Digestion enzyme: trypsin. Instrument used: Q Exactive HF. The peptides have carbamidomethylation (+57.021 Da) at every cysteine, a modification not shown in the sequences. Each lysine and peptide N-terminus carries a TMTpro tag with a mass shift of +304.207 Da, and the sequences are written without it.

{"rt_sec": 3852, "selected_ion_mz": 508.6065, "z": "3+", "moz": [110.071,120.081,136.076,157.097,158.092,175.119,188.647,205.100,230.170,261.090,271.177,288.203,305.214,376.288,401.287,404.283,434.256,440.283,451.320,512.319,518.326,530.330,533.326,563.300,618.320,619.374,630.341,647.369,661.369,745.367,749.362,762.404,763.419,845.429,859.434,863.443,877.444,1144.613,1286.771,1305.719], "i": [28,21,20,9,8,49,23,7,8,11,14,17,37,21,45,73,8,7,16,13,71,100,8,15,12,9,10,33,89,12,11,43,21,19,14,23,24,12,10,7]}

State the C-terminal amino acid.
R = arginine.

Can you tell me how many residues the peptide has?
The peptide has 10 residues.

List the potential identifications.
VNEDTMELIR 99%

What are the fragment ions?
175.119  y1
288.203  y2
401.287  y3
530.330  y4
661.369  y5
877.444  y7
404.283  b1
518.326  b2
647.369  b3
863.443  b5
158.092  y1-NH3
271.177  y2-NH3
512.319  y4-H2O
859.434  y7-H2O
630.341  b3-NH3
745.367  b4-NH3
845.429  b5-H2O
376.288  a1
619.374  a3
762.404  p 2+
261.090  int. ME
305.214  intact tag

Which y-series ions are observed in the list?
y1, y2, y3, y4, y5 and y7.